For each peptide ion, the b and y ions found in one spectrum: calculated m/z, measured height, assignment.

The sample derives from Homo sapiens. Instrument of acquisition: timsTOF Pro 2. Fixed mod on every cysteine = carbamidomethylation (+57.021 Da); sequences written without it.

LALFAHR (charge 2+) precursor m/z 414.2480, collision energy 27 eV
298.213 (I=8) b3
312.178 (I=14) y2
383.215 (I=55) y3
516.318 (I=8) b5
530.283 (I=100) y4
643.367 (I=100) y5
653.377 (I=5) b6
714.405 (I=54) y6

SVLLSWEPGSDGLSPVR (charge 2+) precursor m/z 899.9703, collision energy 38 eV
300.192 (I=35) b3
371.240 (I=31) y3
413.276 (I=51) b4
458.272 (I=11) y4
500.308 (I=83) b5
628.378 (I=68) y6
686.387 (I=81) b6
743.405 (I=25) y7
815.430 (I=67) b7
830.437 (I=10) y8
887.458 (I=11) y9
969.504 (I=70) b9
984.511 (I=100) y10
1113.553 (I=48) y11
1299.633 (I=30) y12
1386.665 (I=65) y13

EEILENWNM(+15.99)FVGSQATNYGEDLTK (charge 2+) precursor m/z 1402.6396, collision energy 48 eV
372.177 (I=31) b3
605.314 (I=32) y5
614.303 (I=17) b5
662.336 (I=100) y6
825.399 (I=17) y7
914.425 (I=25) b7
939.442 (I=39) y8
1040.490 (I=35) y9
1111.527 (I=49) y10
1175.504 (I=41) b9
1326.617 (I=40) y12
1383.639 (I=8) y13
1421.641 (I=8) b11

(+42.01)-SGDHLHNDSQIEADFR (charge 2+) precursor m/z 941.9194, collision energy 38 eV
322.187 (I=100) y2
439.157 (I=64) b4
552.241 (I=64) b5
637.294 (I=77) y5
689.300 (I=70) b6
918.370 (I=52) b8
1080.496 (I=58) y9
1331.597 (I=65) y11
1375.587 (I=31) b12
1444.682 (I=78) y12
1561.651 (I=35) b14

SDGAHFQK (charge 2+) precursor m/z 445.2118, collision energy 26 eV
260.088 (I=67) b3
331.125 (I=68) b4
422.240 (I=75) y3
468.184 (I=62) b5
559.299 (I=100) y4
615.252 (I=57) b6
687.357 (I=68) y6
743.311 (I=26) b7
802.384 (I=64) y7

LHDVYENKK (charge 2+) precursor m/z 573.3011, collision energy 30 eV
251.150 (I=60) b2
366.177 (I=31) b3
389.251 (I=45) y3
465.246 (I=43) b4
518.293 (I=25) y4
628.309 (I=7) b5
681.357 (I=62) y5
757.352 (I=15) b6
780.425 (I=42) y6
871.394 (I=22) b7
895.452 (I=100) y7
999.489 (I=13) b8
1032.511 (I=29) y8

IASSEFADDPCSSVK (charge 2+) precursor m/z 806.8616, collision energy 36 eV
272.160 (I=25) b3
359.193 (I=38) b4
420.245 (I=28) y4
488.235 (I=28) b5
580.276 (I=14) y5
635.304 (I=42) b6
677.329 (I=49) y6
706.341 (I=28) b7
792.356 (I=39) y7
821.368 (I=26) b8
907.383 (I=100) y8
936.395 (I=59) b9
978.420 (I=66) y9
1125.488 (I=32) y10
1193.478 (I=11) b11
1254.531 (I=6) y11
1341.563 (I=5) y12
1428.595 (I=24) y13

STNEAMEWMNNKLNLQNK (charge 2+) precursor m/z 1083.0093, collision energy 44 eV
502.298 (I=97) y4
616.341 (I=64) y5
634.250 (I=55) b6
857.520 (I=70) y7
949.372 (I=37) b8
971.563 (I=100) y8
1085.606 (I=92) y9
1216.647 (I=73) y10

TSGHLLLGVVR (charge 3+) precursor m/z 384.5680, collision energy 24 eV
274.187 (I=28) y2
373.256 (I=36) y3
383.167 (I=27) b4
430.277 (I=100) y4
453.798 (I=35) y8 2+
482.309 (I=21) y9 2+
496.251 (I=53) b5
525.825 (I=43) y10 2+
543.361 (I=47) y5
609.336 (I=43) b6
656.445 (I=81) y6
722.420 (I=16) b7
769.529 (I=23) y7
779.441 (I=23) b8
878.509 (I=26) b9
906.588 (I=10) y8

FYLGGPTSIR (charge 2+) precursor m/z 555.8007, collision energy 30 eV
288.203 (I=4) y2
311.139 (I=16) b2
375.235 (I=9) y3
424.223 (I=4) b3
476.283 (I=7) y4
481.245 (I=5) b4
538.266 (I=6) b5
573.336 (I=12) y5
630.357 (I=19) y6
687.378 (I=76) y7
800.462 (I=100) y8
936.483 (I=3) b9
963.526 (I=8) y9

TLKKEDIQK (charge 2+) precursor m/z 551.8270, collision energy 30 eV
275.171 (I=54) y2
388.255 (I=43) y3
471.329 (I=51) b4
503.282 (I=50) y4
600.372 (I=47) b5
632.325 (I=66) y5
715.398 (I=100) b6
760.420 (I=60) y6
828.483 (I=64) b7
888.515 (I=82) y7
956.541 (I=68) b8
1001.599 (I=28) y8

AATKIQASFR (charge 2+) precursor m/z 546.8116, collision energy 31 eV
244.129 (I=12) b3
322.187 (I=14) y2
372.224 (I=14) b4
409.219 (I=11) y3
480.257 (I=31) y4
485.308 (I=21) b5
608.315 (I=69) y5
613.367 (I=10) b6
684.404 (I=12) b7
721.399 (I=100) y6
771.436 (I=10) b8
849.494 (I=23) y7
918.504 (I=9) b9
950.542 (I=12) y8

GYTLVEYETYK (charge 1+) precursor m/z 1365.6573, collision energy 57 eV
310.176 (I=35) y2
322.140 (I=100) b3
411.224 (I=16) y3
435.224 (I=41) b4
534.292 (I=33) b5
540.266 (I=37) y4
663.335 (I=47) b6
703.330 (I=43) y5
826.398 (I=42) b7
832.372 (I=20) y6
931.441 (I=35) y7
955.441 (I=63) b8
1056.488 (I=28) b9
1219.552 (I=7) b10